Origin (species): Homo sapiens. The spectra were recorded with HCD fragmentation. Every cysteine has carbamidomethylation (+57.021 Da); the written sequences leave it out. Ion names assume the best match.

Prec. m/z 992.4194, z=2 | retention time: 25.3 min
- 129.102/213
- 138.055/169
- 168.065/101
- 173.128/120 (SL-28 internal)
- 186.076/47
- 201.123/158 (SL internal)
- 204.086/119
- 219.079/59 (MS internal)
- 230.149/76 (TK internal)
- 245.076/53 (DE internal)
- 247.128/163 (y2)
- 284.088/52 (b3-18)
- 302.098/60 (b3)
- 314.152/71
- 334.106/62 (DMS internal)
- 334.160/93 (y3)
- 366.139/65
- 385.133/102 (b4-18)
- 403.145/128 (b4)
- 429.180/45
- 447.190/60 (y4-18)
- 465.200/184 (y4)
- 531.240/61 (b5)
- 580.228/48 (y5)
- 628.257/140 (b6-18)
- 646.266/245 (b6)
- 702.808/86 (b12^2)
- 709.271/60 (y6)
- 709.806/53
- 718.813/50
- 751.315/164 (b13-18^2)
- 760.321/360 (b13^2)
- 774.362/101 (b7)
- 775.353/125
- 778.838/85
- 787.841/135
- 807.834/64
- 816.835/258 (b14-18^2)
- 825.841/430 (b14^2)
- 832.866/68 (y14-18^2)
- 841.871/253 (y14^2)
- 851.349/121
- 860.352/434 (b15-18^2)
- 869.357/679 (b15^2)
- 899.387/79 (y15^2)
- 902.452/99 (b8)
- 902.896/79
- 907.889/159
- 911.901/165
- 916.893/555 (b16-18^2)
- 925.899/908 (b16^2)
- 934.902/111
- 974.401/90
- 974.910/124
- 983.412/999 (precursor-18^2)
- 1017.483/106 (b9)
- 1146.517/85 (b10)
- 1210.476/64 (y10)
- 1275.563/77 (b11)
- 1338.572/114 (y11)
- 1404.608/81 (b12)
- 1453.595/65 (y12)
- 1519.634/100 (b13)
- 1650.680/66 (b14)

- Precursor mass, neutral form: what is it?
  1982.824 Da, found by subtracting 1.00728 from the m/z and multiplying the difference by 2.

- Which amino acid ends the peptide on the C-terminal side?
  D = aspartate.

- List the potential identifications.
  EGDTKDKKDEEEDMSLD, 99%